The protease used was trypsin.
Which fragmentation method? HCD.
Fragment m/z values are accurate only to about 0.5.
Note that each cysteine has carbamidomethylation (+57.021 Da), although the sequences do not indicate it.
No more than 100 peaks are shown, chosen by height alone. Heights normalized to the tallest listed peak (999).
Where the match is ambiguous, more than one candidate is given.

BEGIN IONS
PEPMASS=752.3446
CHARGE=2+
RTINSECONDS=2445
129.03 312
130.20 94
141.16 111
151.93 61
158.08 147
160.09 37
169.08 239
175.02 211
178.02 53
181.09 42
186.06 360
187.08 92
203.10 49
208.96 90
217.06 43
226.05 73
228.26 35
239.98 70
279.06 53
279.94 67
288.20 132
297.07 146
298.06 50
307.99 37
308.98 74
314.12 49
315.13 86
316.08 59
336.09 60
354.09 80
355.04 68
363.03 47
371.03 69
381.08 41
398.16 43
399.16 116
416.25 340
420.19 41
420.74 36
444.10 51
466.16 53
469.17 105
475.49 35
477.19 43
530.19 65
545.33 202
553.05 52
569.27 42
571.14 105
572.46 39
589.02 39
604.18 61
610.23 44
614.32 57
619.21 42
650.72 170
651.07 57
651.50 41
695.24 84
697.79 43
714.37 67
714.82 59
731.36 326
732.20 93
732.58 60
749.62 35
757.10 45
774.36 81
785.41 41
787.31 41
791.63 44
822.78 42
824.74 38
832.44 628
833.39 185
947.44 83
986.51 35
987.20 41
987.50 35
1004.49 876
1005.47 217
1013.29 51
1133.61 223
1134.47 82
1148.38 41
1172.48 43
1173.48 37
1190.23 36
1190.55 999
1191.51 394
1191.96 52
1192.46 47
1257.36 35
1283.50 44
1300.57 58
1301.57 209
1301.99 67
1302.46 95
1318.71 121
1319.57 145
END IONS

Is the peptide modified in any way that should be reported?
None to report.

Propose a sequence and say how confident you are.
GQQGEGDTWEQLR
Estimated confidence: confident, 99%

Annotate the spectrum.
y1 (175.02), y2 (288.20), y3 (416.25), y4 (545.33), y5 (731.36), y6 (832.44), y7 (947.44), y8 (1004.49), y9 (1133.61), y10 (1190.55), y11 (1318.71), b2 (186.06), b3 (314.12), y3-NH3 (399.16), y5-NH3 (714.37), y8-H2O (986.51), y8-NH3 (987.50), y10-H2O (1172.48), y11-H2O (1300.57), b2-NH3 (169.08), b3-NH3 (297.07), b4-NH3 (354.09), a2 or y1-NH3 (158.08), y11-NH3 or a12 (1301.57), y5 isotope (732.20), y6 isotope (833.39), y8 isotope (1005.47), y9 isotope (1134.47), y10 isotope (1191.51)

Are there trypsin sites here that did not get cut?
Zero missed sites.

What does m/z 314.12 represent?
m/z 314.12 is labelled b3, which refers to the first 3 residues (GQQ), charge 1+.

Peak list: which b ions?
b2 and b3.